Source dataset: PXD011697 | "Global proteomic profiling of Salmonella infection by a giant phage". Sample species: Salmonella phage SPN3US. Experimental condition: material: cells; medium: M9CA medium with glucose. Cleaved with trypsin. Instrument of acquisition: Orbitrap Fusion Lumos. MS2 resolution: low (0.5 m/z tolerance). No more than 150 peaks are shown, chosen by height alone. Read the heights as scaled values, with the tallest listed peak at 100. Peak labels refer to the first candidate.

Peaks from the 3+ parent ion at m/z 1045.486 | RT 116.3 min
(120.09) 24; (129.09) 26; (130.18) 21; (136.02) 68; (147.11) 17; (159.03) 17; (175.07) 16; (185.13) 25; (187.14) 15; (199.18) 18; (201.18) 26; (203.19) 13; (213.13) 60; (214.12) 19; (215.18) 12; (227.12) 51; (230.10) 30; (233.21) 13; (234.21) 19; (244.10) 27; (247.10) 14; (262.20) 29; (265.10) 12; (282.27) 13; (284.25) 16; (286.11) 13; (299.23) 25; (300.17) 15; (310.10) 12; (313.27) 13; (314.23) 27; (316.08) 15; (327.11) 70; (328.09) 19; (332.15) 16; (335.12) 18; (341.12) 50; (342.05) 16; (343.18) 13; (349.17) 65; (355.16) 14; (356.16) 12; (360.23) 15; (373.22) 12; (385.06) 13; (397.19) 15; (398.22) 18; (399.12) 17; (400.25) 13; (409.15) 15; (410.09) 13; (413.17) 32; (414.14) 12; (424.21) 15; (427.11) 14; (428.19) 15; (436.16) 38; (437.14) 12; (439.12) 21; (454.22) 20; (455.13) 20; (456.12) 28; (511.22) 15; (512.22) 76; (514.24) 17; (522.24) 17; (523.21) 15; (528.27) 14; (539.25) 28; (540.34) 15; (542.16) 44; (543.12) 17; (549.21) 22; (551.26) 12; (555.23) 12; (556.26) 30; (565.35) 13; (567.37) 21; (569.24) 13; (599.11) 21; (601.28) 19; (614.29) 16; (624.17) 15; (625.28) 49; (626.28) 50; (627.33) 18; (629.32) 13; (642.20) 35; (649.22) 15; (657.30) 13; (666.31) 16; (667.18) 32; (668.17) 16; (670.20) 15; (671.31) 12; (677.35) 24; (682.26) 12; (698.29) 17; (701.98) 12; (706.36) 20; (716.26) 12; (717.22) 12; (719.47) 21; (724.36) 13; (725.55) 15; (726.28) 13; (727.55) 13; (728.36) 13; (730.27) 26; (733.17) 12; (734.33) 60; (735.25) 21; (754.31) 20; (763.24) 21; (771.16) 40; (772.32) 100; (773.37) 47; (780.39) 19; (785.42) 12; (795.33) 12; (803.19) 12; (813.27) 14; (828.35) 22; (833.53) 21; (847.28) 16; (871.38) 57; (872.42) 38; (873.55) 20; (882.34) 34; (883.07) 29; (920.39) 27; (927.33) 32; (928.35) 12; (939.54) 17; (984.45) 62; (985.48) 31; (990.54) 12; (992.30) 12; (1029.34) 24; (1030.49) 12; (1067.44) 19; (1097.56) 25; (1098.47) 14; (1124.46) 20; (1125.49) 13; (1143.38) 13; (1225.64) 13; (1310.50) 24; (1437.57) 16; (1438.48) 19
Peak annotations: 147.11 is y(1); 262.20 is y(2); 349.17 is y(3); 512.22 is y(4); 625.28 is y(5); 772.32 is y(6); 871.38 is y(7); 436.16 is y(7)^2+; 984.45 is y(8); 1097.56 is y(9); 1225.64 is y(10); 882.34 is y(15)^2+; 230.10 is b(2); 327.11 is b(3); 456.12 is b(4); 642.20 is b(5); 771.16 is b(6); 828.35 is b(7); 927.33 is b(8); 1143.38 is b(10); 129.09 is y(1)-H2O; 244.10 is y(2)-H2O; 310.10 is b(3)-NH3; 439.12 is b(4)-NH3; 624.17 is b(5)-H2O; 754.31 is y(6)-H2O or b(6)-NH3; 1437.57 is y(12) or b(25)^2+; 120.09 is imm. F; 136.02 is imm. Y; 159.03 is imm. W; 773.37 is y(6) 13C; 872.42 is y(7) 13C; 928.35 is b(8) 13C; 985.48 is y(8) 13C; 1098.47 is y(9) 13C
Potential peptides:
1. NDPEWEGVESDLPDNPDQLLVFLYSDK	0.99
PTMs: none
Matched intensity: 36%
Cleavages seen: 19 of 26
Protein's organism: Salmonella phage
Order not shown by the fragments: N1-D2, E9-S10, D11-L12, P13-D17